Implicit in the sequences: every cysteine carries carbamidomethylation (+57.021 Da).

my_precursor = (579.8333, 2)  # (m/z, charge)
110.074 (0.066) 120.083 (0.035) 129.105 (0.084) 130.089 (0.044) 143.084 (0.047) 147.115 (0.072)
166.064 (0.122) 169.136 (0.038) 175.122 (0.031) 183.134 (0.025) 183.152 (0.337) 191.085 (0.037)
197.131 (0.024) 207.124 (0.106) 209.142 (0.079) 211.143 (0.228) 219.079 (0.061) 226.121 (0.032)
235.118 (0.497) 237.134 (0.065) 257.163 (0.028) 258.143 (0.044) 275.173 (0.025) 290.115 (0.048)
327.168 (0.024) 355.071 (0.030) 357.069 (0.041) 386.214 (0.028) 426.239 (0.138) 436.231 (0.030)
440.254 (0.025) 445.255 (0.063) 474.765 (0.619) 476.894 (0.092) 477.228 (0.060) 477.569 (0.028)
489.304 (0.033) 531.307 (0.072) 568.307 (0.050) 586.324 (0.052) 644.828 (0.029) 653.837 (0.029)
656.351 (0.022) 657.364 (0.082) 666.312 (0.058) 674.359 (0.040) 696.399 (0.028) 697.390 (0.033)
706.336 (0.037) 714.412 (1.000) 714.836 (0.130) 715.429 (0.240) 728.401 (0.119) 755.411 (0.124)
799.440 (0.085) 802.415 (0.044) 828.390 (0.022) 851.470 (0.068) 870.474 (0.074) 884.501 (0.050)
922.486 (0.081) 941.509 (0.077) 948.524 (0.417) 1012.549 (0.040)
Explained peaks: y1 +K (147.12); y2 +Q (275.17); y4 +TL (489.30); y6 +PQ (714.41); y7 +H (851.47); y7++ (426.24); y8 +P (948.52); y8++ (474.77); y9++ +L (531.31); b2 +PL (211.14); b4 +PH (445.26); b7++ +PQT (386.21); b8 +L (884.50); b9 +Q (1012.55); y2-NH3 (258.14); y6-H2O (696.40); y6-NH3 (697.39); a2 (183.15); int PH-CO (207.12); int PH (235.12); int PQT (327.17); int PQTLQ (568.31); int PHPQTL (674.36)
Sequence: PLPHPQTLQK
Confidence: very strong, 99%
Modified residues: none | Calculated mass: 1157.6557 Da | Precursor error: -3.1 ppm | Share of listed intensity explained: 62% | Species: Homo sapiens | Residues whose order the peaks leave open: P5-Q6

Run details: The sample comes from Homo sapiens. For these spectra the fragmentation method was HCD.